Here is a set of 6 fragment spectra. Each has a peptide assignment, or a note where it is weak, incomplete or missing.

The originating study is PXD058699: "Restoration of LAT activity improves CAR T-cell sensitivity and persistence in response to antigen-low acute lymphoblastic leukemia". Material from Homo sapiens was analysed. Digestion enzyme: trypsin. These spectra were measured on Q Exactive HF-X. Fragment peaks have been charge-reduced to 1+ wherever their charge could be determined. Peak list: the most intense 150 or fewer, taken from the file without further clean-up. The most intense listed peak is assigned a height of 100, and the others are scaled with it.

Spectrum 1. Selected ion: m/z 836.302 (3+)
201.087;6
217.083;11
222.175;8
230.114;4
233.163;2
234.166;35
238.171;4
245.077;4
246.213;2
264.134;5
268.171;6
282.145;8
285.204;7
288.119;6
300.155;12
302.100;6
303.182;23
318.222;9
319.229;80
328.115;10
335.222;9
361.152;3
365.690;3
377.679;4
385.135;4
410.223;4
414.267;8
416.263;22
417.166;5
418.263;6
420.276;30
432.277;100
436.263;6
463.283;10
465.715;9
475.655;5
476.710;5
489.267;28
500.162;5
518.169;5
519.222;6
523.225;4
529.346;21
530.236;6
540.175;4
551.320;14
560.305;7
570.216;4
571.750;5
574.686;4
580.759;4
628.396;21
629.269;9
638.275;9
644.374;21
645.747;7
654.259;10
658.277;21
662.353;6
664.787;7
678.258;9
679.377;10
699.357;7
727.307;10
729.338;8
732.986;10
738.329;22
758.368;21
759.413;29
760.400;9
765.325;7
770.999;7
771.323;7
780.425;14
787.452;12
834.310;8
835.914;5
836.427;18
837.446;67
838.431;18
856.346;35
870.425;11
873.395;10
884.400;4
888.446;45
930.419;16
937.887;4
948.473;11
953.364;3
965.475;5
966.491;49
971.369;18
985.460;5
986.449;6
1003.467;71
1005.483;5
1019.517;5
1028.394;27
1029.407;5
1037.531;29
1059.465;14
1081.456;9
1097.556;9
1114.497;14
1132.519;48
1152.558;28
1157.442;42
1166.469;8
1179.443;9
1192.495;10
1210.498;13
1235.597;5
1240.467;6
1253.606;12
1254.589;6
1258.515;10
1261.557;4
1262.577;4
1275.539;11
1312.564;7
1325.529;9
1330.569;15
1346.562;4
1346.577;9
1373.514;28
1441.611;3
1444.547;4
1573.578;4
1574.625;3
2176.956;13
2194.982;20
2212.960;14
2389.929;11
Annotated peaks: y2 +QR = 303.182, y3 +L = 416.263, y4 +L = 529.346, y5 +D = 644.374, y6 +D = 759.413, y7 +E = 888.446, y8 +D = 1003.467, y9 +E = 1132.519, y10 +E = 1261.557, b2 +RK = 285.204, b7²⁺ = 475.655, b8²⁺ +E = 540.175, y7-H2O = 870.425, y8-H2O = 985.460, y8-NH3 = 986.449, y9-H2O = 1114.497, y11-H3PO4 = 1330.569, y13-H3PO4 = 1574.625, b9-H3PO4²⁺ = 574.686
Ranked matches:
1. RKTS[Phospho]S[Phospho]DDES[Phospho]EEDEDDLLQR (confidence 0.25)
2. RKT[Phospho]SS[Phospho]DDES[Phospho]EEDEDDLLQR (confidence 0.25)
3. RKT[Phospho]S[Phospho]SDDES[Phospho]EEDEDDLLQR (confidence 0.20)
4. RKT[Phospho]S[Phospho]S[Phospho]DDESEEDEDDLLQR (confidence 0.15)
Source protein: U3 small nucleolar RNA-associated protein 18 homolog (UTP18, Q9Y5J1)
Organism: Homo sapiens

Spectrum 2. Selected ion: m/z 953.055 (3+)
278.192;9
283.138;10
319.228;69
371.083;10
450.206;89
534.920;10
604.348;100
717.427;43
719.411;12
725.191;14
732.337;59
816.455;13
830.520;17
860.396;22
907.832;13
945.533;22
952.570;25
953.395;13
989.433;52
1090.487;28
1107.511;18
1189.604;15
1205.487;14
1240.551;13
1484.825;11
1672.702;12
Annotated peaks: y3 +PAK[Label:2H(4)] = 319.228, y6 +GPM = 604.348, y7 +I = 717.427, y8 +I = 830.520, y9 +D = 945.533, y11 +DE = 1189.604, b4 = 450.206, b7 +PGQ = 732.337, b8 +Q = 860.396, b9 +E = 989.433, b10 +T = 1090.487, b16-H3PO4²⁺ = 907.832, internal-PGQ = 283.138
Ranked matches:
1. GR[Label:13C(6)]DDPGQQETDS[Phospho]S[Phospho]EDEDIIGPMPAK[Label:2H(4)] (confidence 0.75)
2. GR[Label:13C(6)]DDPGQQET[Phospho]DS[Phospho]SEDEDIIGPMPAK[Label:2H(4)] (confidence 0.10)
Source protein: GPALPP motifs-containing protein 1 (GPALPP1, Q8IXQ4)
Organism: Homo sapiens

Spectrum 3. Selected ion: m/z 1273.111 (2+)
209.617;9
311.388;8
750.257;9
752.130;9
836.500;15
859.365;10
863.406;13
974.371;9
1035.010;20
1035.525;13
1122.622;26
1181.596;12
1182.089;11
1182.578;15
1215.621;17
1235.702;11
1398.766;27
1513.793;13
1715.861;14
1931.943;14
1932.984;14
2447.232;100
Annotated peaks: y8 = 836.500, y11 +NAT = 1122.622, y12 +I = 1235.702, y13 +Y = 1398.766, y14 +D = 1513.793, y16 +MA = 1715.861, y18 +SE = 1931.943, y19²⁺ +H = 1035.010, b8-H3PO4 = 863.406
Ranked matches:
1. LS[Phospho]PVHSEMADYINATPSTLLGSR[Label:13C(6)] (confidence 0.90)
Explained intensity: 39%
Source protein: Histone-lysine N-methyltransferase ASH1L (ASH1L, Q9NR48)
Organism: Homo sapiens

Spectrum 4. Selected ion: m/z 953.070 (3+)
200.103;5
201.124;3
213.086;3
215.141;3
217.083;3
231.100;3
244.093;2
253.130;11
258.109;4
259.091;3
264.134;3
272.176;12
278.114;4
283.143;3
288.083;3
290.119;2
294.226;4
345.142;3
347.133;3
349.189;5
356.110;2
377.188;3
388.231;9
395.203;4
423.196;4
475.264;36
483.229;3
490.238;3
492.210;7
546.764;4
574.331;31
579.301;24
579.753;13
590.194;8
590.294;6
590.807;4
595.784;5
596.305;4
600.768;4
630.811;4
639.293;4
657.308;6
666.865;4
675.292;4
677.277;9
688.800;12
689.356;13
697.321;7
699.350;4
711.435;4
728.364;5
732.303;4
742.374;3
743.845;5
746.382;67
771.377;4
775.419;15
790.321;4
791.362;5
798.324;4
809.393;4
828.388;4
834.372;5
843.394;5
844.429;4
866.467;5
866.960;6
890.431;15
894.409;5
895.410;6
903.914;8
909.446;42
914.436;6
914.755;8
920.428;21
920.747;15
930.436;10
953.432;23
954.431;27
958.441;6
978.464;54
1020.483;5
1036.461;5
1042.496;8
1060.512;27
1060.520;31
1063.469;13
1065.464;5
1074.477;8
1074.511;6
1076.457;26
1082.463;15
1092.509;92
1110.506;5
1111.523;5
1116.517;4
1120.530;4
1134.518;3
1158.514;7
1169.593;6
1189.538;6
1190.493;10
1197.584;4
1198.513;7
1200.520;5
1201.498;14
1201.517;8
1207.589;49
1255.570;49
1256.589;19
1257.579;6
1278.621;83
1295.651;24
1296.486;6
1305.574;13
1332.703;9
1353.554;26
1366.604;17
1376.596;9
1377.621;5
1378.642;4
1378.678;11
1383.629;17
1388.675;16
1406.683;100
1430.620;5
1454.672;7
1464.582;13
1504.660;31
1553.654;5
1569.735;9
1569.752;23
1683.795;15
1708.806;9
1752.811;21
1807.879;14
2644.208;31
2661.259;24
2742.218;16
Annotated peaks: y4 = 388.231, y5 +S = 475.264, y6 +V = 574.331, y7 +D = 689.356, y8 +G = 746.382, y9 +Y = 909.446, y10 +S[Phospho] = 1076.457, y11 +N = 1190.493, y12 +Y = 1353.554, y12²⁺ = 677.277, y24 = 2742.218, b4 = 423.196, b5 +R = 579.301, b7 +PV = 775.419, b10 +S[Phospho]TD = 1158.514, b10²⁺ = 579.753, b11 +F = 1305.574, b12 +A = 1376.596, b12²⁺ = 688.800, b13 +Q = 1504.660, b14²⁺ +Y = 834.372, y8-H2O = 728.364, y10-H3PO4 = 978.464, y11-H3PO4 = 1092.509, y11-H3PO4²⁺ = 546.764, y12-H3PO4 = 1255.570, y13-H3PO4 = 1383.629, y13-NH3 = 1464.582, y13-H2O²⁺ = 732.303, y14-H3PO4 = 1454.672, y24-H3PO4 = 2644.208, b8-H3PO4 = 844.429, b10-H3PO4 = 1060.520, b11-H3PO4 = 1207.589, b12-H3PO4 = 1278.621, b13-H3PO4 = 1406.683, b14-H3PO4 = 1569.752, b15-H3PO4 = 1683.795, a4 = 395.203, prec-H3PO4³⁺ = 920.428, internal-AQ = 200.103, internal-TD = 217.083, internal-YN = 278.114
Ranked matches:
1. N[Deamidated]GLHRPVS[Phospho]TDFAQYNS[Phospho]YGDVSGGVR (confidence 0.90)
Explained intensity: 60%
Source protein: Actin-binding LIM protein 1 (ABLIM1, O14639)
Organism: Homo sapiens

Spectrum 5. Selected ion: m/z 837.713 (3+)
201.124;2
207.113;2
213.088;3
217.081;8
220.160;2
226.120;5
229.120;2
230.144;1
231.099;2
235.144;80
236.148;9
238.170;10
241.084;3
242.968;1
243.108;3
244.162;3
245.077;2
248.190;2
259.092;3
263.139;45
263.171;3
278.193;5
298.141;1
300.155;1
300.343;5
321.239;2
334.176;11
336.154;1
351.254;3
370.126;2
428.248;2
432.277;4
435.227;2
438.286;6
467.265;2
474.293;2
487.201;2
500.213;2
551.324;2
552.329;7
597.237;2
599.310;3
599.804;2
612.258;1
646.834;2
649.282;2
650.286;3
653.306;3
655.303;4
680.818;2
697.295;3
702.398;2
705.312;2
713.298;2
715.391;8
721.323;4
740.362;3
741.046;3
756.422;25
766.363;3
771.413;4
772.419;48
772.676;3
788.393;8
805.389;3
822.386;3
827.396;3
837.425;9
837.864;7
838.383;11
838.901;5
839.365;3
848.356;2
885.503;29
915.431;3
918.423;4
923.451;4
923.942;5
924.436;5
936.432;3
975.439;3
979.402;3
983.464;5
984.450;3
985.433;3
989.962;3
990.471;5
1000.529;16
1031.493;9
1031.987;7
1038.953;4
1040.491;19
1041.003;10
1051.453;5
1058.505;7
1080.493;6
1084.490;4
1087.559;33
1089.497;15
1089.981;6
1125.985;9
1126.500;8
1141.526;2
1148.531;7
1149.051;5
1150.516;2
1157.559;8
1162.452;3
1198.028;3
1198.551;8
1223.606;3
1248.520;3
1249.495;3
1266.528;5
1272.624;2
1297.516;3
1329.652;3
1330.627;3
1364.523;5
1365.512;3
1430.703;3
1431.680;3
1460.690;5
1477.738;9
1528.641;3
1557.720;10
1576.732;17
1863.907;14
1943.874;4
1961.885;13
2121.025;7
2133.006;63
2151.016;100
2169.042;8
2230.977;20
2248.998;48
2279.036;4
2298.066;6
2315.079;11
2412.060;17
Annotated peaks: y2 +SK[Label:2H(4)] = 238.170, y3 +L = 351.254, y4 +S = 438.286, y5 +N = 552.329, y6 +Y = 715.391, y7 +G = 772.419, y8 +L = 885.503, y9 +D = 1000.529, y10 +S = 1087.559, y12 +GQ = 1272.624, y13 +G = 1329.652, y14 +T = 1430.703, y17²⁺ +R[Label:13C(6)]SS[Phospho] = 923.942, y18 +D = 1961.885, y19²⁺ +D = 1038.953, y20²⁺ +T = 1089.497, y21 +A = 2248.998, y22 +Y = 2412.060, b2 +VY = 263.139, b3 +A = 334.176, b4 +T = 435.227, b7 +DDR[Label:13C(6)] = 827.396, y2-H2O = 220.160, y11-H2O²⁺ = 599.310, y11-NH3²⁺ = 599.804, y17-NH3²⁺ = 915.431, y18-H3PO4 = 1863.907, y18-H2O = 1943.874, y19-H3PO4²⁺ = 989.962, y20-H3PO4²⁺ = 1040.491, y20-H2O²⁺ = 1080.493, y21-H3PO4 = 2151.016, y21-H2O = 2230.977, y22-H3PO4²⁺ = 1157.559, y22-NH3²⁺ = 1198.028, b9-H3PO4 = 983.464, b10-H3PO4 = 1084.490, b11-H3PO4 = 1141.526, b12-H3PO4 = 1198.551, b15-H3PO4 = 1528.641, a2 = 235.144, internal-SL = 201.124, internal-TD = 217.081, internal-DL = 229.120, internal-GGQ = 243.108, internal-YAT = 336.154, a2 isotope = 236.148, y17²⁺ isotope = 924.436, y19-H3PO4²⁺ isotope = 990.471
Ranked matches:
1. VYATDDR[Label:13C(6)]SS[Phospho]TGGQSDLGYNSLSK[Label:2H(4)] (confidence 0.50)
2. VYATDDR[Label:13C(6)]S[Phospho]STGGQSDLGYNSLSK[Label:2H(4)] (confidence 0.45)
Source protein: Isoform 2 of C-myc promoter-binding protein (DENND4A, Q7Z401-2)
Organism: Homo sapiens

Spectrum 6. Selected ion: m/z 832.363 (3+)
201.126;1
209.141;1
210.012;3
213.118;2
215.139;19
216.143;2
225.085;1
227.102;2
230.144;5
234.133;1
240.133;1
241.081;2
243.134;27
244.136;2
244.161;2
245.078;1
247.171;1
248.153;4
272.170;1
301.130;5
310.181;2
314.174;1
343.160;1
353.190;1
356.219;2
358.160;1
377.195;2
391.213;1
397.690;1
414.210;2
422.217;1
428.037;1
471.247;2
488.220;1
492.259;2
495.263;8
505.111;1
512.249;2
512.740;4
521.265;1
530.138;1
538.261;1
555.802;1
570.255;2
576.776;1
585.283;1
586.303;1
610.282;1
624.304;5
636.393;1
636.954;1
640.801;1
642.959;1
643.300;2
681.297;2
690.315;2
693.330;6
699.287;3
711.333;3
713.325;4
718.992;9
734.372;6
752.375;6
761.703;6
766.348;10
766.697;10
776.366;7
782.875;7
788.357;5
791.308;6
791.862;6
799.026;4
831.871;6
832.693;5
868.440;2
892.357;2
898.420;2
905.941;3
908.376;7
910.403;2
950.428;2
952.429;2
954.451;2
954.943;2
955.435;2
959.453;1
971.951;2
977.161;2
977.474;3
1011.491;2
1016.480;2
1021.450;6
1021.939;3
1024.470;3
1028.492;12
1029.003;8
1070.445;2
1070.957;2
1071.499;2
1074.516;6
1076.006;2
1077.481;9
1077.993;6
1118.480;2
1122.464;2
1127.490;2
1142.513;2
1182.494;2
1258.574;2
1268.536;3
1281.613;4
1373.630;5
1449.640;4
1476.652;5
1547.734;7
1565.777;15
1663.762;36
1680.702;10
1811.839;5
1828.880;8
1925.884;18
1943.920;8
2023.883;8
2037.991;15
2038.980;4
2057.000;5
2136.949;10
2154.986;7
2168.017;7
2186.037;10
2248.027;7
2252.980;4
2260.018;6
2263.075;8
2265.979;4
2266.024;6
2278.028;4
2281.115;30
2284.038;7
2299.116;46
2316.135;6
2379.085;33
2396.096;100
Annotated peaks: y2 +ER[Label:13C(6)] = 310.181, y4 +GQ = 495.263, y5 +E = 624.304, y6 +S[Phospho] = 791.308, y7 +T = 892.357, y8 +K[Label:2H(4)] = 1024.470, y8²⁺ = 512.740, y9²⁺ +D = 570.255, y10 +E = 1268.536, y11²⁺ +E = 699.287, y17²⁺ = 1070.445, y18 +I = 2252.980, b2 +IE = 243.134, b3 +I = 356.219, b4 +D = 471.247, b5 +N = 585.283, y6-H3PO4 = 693.330, y7-H3PO4²⁺ = 397.690, y9-NH3 = 1122.464, y9-H3PO4²⁺ = 521.265, y14-H3PO4 = 1680.702, y17-H3PO4²⁺ = 1021.450, y18-H3PO4 = 2154.986, y18-NH3²⁺ = 1118.480, y19-H3PO4 = 2284.038, y19-H3PO4²⁺ = 1142.513, y19-H2O²⁺ = 1182.494, b12-H3PO4 = 1373.630, a2 = 215.139, a2 isotope = 216.143, b2 isotope = 244.136
Ranked matches:
1. IEIDNK[Label:2H(4)]VS[Phospho]DEEDK[Label:2H(4)]TS[Phospho]EGQER[Label:13C(6)] (confidence 0.55)
2. IEIDNK[Label:2H(4)]VS[Phospho]DEEDK[Label:2H(4)]T[Phospho]SEGQER[Label:13C(6)] (confidence 0.40)
Source protein: Centromere protein C (CENPC, Q03188)
Organism: Homo sapiens